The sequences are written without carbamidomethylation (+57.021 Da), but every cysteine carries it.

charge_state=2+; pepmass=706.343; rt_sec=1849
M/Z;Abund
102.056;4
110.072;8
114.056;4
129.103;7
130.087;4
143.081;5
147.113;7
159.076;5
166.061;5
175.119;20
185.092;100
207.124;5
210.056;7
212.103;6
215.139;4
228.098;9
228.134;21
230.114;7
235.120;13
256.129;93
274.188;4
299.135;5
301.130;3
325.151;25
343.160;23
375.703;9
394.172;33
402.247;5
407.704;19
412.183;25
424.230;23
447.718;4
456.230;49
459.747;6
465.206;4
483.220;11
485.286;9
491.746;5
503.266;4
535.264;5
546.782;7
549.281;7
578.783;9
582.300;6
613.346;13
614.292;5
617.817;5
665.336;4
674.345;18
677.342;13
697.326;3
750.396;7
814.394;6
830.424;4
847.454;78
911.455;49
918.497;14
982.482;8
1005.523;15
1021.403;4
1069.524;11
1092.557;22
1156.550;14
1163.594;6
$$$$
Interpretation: (ac)-AAASSAPHQM(ox)QVR
Probability correct: 99%
Runners-up: nothing close
Mods: acetylation on the N-terminus and oxidation on M10; Matched intensity: 87%; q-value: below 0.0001; Protein match: ZZ-type domain-containing protein (sqst-1, Q22436); Position in protein: 2-14; Measured neutral mass: 1410.671 Da; Order not shown by the fragments: none
Peak identities: {"110.072": "Imm-H", "114.056": "b1", "143.081": "int(AA)", "159.076": "int(AS)", "175.119": "y1", "185.092": "b2", "207.124": "int(PH-CO)", "212.103": "int(AAS-H2O)", "228.134": "a3", "230.114": "int(AAS)", "235.120": "int(PH)", "256.129": "b3", "274.188": "y2", "325.151": "b4-H2O", "343.160": "b4", "375.703": "y6-CH4SO++", "402.247": "y3", "407.704": "y6++", "412.183": "b5-H2O", "424.230": "y7-CH4SO++", "447.718": "y7-NH3++", "456.230": "y7++", "459.747": "y8-CH4SO++", "483.220": "b6-H2O", "485.286": "y4-CH4SO", "491.746": "y8++", "503.266": "y9-CH4SO++", "535.264": "y9++", "546.782": "y10-CH4SO++", "549.281": "y4", "578.783": "y10++", "582.300": "y11-CH4SO++", "613.346": "y5-CH4SO", "614.292": "y11++", "674.345": "parent-CH4SO++", "677.342": "y5", "697.326": "parent-H2O++", "814.394": "y6", "847.454": "y7-CH4SO", "911.455": "y7", "918.497": "y8-CH4SO", "982.482": "y8", "1005.523": "y9-CH4SO", "1069.524": "y9", "1092.557": "y10-CH4SO", "1156.550": "y10", "1163.594": "y11-CH4SO"}

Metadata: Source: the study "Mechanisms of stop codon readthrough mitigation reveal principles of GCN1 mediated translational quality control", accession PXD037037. Species in the dataset: Caenorhabditis elegans and Homo sapiens. Enzyme: trypsin. MS2 spectra: HCD, acquired on Q Exactive HF.